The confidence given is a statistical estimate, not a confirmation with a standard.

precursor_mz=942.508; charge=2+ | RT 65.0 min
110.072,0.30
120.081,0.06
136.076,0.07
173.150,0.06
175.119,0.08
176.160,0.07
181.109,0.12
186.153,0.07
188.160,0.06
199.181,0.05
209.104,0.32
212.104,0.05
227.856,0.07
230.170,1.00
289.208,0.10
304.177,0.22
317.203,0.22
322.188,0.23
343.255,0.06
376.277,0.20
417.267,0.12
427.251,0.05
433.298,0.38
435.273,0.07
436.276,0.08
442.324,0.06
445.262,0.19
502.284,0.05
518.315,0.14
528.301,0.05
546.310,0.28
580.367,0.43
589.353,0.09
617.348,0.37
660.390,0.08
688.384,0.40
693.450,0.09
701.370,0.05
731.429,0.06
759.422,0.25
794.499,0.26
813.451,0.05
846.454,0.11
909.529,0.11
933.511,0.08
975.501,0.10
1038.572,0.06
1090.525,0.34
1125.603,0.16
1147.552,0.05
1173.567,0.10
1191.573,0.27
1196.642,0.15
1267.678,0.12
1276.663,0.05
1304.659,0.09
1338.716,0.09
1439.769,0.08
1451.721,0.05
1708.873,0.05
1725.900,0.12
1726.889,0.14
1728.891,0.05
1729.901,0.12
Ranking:
1. (+229.16)-SQTAAASEDTIFGK(+229.16) (confidence 99%)
Modifications: a TMT 6/10/11-plex tag on the N-terminus and a TMT 6/10/11-plex tag on K14
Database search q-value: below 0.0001
From protein: Histidine triad nucleotide binding protein 1, isoform A (HINT1, Q8STA5)
Position in protein: 32-45
Order taken from the database: none
Annotated peaks: 120.08 is immonium F | 230.17 is whole tag | 289.21 is a1 | 317.20 is b1 | 376.28 is y1 | 417.27 is a2 | 427.25 is b2-H2O | 433.30 is y2 | 445.26 is b2 | 518.32 is a3 | 528.30 is b3-H2O | 546.31 is b3 | 580.37 is y3 | 589.35 is a4 | 617.35 is b4 | 660.39 is a5 | 688.38 is b5 | 693.45 is y4 | 731.43 is a6 | 759.42 is b6 | 794.50 is y5 | 846.45 is b7 | 909.53 is y6 | 933.51 is parent-H2O++ | 975.50 is b8 | 1038.57 is y7 | 1090.53 is b9 | 1125.60 is y8 | 1173.57 is b10-H2O | 1191.57 is b10 | 1196.64 is y9 | 1267.68 is y10 | 1276.66 is a11 | 1304.66 is b11 | 1338.72 is y11 | 1439.77 is y12 | 1451.72 is b12

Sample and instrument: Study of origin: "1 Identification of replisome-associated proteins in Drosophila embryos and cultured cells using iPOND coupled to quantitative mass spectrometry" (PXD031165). The biological source of the sample is Drosophila melanogaster. EdU pulse (about 10 min) or thymidine chase (30 min), formaldehyde fixation, click biotinylation, streptavidin capture; trypsin digestion, TMT10plex labelling, MudPIT LC-MS/MS on Exploris 480 (embryos) or Q Exactive HF (S2 cells), Proteome Discoverer search results. The sample: extract: iPOND streptavidin pull-down of EdU-labelled nascent chromatin; multiplexed conditions: EdU pulse and thymidine chase replicates. Digestion of the proteins employed trypsin. For these spectra the fragmentation method was HCD.